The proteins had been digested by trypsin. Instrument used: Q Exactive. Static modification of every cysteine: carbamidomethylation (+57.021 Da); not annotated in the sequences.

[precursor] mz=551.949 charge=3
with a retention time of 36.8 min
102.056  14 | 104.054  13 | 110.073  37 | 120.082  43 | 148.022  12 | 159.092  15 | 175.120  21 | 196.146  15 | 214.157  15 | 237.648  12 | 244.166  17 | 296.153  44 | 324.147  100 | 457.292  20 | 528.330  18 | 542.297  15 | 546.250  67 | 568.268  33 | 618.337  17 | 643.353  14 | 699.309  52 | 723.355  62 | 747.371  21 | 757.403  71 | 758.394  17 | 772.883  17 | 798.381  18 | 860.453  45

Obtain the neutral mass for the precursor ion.
Computed: 1652.825 Da. Method: (m/z − 1.00728) × 3.

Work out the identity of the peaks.
244.166: y2 +PK; 457.292: y4 +GR; 528.330: y5 +A; 643.353: y6 +D; 757.403: y7 +N; 324.147: b2 +HW; 568.268: b4 +PF; 699.309: b5 +M; 798.381: b6 +V; 296.153: a2; 104.054: immonium M; 110.073: immonium H; 120.082: immonium F; 159.092: immonium W

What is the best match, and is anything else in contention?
{"HWPFMVVNDAGRPK": "secure"}